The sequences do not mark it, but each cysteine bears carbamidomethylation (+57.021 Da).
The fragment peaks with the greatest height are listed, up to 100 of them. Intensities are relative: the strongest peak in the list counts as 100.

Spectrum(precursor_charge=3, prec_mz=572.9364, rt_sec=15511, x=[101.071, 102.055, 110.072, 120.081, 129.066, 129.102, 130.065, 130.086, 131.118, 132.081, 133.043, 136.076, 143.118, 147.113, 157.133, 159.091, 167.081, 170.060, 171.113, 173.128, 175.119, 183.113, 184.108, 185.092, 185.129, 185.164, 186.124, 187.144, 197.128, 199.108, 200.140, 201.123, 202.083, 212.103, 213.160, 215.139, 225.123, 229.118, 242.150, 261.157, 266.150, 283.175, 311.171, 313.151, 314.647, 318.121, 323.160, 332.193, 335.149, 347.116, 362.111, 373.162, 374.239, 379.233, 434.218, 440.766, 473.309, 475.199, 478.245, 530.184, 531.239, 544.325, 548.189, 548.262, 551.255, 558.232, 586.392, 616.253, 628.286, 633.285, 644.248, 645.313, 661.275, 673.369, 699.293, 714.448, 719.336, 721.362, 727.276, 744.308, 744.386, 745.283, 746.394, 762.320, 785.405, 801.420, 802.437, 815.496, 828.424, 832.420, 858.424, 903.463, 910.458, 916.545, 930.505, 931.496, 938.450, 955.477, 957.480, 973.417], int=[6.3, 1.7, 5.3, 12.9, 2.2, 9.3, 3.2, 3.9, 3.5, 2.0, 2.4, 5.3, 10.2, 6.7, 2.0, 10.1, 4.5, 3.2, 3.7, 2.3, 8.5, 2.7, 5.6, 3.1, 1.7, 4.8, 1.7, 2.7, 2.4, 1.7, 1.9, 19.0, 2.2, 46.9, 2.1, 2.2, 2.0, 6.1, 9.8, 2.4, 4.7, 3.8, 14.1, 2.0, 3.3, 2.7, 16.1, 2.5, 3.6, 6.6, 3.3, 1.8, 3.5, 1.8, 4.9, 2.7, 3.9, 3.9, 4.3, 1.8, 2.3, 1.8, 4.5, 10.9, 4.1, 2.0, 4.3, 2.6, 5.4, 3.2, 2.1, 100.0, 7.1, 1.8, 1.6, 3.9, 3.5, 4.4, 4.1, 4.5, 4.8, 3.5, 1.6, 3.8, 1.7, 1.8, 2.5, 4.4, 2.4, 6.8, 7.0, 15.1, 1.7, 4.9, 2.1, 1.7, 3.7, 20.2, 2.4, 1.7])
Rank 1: WCSNLTPNVPNVCR, secure
PTMs: only the fixed ones | Calculated monoisotopic mass: 1715.7872 Da | Error: +0.1 ppm | Intensity explained: 57% | Backbone bonds with an ion: 11 of 13 | Protein: Sperm acrosome membrane-associated protein 3 (SPACA3, Q8IXA5) | Taxon: Homo sapiens | Order not shown by the fragments: W1-C2, S3-N4
Fragment matches: y5 (645.313), internal PN (212.103), y8 (955.477), y5^2 (323.160), internal PNV (311.171), y4 (548.262), immonium W (159.091), y1 (175.119), b5 (661.275), y7 (858.424), b2 (347.116), internal PN-CO (184.108), y5-NH3 (628.286), y3 (434.218), y6 (744.386), b4 (548.189), b6-H2O (744.308), y8^2 (478.245), internal CSNL (475.199), b6 (762.320), y8-NH3 (938.450), internal TP-CO (171.113), y2 (335.149), y5-NH3^2 (314.647), internal CSN (362.111), a5 (633.285), internal LT-CO (187.144), y2-NH3 (318.121), internal VP (197.128), immonium C(cam) (133.043), y4-NH3 (531.239), internal LT (215.139), internal SN (202.083), b5-NH3 (644.248), internal TPN (313.151), b4-H2O (530.184), internal TP (199.108), b8 (973.417)

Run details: In terms of species, the sample is from Homo sapiens. Experimental condition: material: ejaculated spermatozoa. Protease used: trypsin. Fragmentation type: HCD.